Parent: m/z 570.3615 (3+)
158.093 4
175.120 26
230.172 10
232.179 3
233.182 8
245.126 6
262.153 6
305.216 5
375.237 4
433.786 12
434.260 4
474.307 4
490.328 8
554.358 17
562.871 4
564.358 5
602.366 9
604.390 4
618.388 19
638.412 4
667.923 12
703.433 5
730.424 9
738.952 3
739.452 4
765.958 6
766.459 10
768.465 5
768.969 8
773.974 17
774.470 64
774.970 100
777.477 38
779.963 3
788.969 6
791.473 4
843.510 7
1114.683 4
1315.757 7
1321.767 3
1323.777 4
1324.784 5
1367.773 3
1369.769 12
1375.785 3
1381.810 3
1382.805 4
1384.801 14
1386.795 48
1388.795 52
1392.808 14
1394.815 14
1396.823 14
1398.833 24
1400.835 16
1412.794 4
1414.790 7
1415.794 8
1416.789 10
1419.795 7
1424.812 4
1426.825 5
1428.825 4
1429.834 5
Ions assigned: 175.120 = y1 | 262.153 = y2 | 375.237 = y3 | 474.307 = y4 | 602.366 = y5 | 730.424 = y6 | 843.510 = y7 | 638.412 = y8²⁺ | 434.260 = b1 | 433.786 = b2²⁺ | 490.328 = b3²⁺ | 554.358 = b4²⁺ | 618.388 = b5²⁺ | 667.923 = b6²⁺ | 158.093 = y1-NH3 | 245.126 = y2-NH3 | 564.358 = precursor-H2O³⁺ | 305.216 = tag ion
Shortlist:
1. (+304.21)-EK(+304.21)LQQVISR | 99%
PTMs: a TMTpro tag on the N-terminus and a TMTpro tag on K2
Precursor mass error: +7.8 ppm
Cleavages seen: 8 of 8
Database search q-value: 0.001
Source protein: Spectrin beta chain, erythrocytic (Sptb, P15508)
Location: 1973-1981

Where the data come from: The sample was obtained from Mus musculus. The sample: run type: fraction series; material: hippocampus; fraction: 11. enzyme=trypsin. Setup: Orbitrap Exploris 480, HCD.